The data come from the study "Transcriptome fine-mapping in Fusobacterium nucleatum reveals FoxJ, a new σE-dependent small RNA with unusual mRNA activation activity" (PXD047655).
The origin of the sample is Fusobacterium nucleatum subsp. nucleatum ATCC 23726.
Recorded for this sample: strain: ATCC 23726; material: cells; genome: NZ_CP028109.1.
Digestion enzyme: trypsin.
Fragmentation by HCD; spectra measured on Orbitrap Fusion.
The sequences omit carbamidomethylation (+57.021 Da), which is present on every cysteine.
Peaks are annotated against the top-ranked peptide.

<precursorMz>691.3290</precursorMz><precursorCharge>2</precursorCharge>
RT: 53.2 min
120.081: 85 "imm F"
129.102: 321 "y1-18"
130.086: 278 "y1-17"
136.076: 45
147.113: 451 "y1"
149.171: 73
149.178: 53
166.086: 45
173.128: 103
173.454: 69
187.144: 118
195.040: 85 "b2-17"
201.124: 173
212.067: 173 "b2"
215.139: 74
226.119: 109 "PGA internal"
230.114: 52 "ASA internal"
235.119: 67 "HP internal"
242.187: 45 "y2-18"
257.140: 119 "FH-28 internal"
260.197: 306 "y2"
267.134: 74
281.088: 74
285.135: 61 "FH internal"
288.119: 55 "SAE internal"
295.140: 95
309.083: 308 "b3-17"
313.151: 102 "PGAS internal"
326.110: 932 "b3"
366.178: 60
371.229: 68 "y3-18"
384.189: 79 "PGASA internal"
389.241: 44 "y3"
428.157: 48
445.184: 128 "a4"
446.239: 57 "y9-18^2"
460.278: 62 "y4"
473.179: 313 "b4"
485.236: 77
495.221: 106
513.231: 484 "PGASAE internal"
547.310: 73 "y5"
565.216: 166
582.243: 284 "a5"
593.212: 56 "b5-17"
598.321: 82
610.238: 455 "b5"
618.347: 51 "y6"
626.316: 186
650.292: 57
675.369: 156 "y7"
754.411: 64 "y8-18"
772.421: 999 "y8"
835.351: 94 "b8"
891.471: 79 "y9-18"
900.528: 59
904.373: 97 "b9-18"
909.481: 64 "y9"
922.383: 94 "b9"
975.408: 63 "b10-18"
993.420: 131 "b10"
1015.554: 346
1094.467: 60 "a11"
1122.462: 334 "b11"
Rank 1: D(-18.01)NNFHPGASAEIK
Certainty: fairly confident
Other contenders: nothing close
Chemical formula: C60H88N18O20
Theoretical neutral mass: 1380.6422 Da
Precursor error: +0.9 ppm
Explained intensity: 78%
From protein: Phenylalanine--tRNA ligase beta subunit (pheT, A0A323TWX5)
Protein positions: 642-654